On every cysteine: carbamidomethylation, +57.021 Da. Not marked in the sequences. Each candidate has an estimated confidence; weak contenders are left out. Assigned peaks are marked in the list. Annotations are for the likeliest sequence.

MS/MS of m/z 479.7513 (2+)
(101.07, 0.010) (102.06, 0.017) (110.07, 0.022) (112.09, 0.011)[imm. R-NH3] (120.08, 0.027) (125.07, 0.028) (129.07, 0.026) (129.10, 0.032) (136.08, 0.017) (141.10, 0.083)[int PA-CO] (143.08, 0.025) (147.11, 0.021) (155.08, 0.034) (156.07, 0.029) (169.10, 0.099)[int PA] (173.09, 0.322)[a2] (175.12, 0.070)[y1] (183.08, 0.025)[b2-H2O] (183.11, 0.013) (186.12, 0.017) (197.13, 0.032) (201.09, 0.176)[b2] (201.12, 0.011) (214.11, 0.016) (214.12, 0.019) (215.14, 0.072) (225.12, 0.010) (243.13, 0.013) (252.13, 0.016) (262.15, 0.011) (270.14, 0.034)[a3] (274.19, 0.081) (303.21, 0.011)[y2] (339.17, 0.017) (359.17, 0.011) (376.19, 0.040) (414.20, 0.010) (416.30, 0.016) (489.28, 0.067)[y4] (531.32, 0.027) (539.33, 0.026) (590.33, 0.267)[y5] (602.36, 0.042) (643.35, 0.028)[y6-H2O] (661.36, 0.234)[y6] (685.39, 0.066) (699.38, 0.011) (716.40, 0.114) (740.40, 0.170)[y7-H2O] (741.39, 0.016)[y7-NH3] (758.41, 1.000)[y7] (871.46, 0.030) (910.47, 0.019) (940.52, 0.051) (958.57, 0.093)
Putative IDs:
  [Delta:H(2)C(2)]-SSPATADKR [0.50]
  anything else [0.50]

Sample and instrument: Sample source (organism): Homo sapiens. Sample conditions: strain: U2OS; material: cell lysate pull-down (bound fraction); extract: nanotrap immunoprecipitation. Enzyme used for proteolysis: trypsin. The instrument in this experiment was Q Exactive HF. Multiply charged fragments may be listed at their singly charged m/z, since the data were charge-deconvoluted.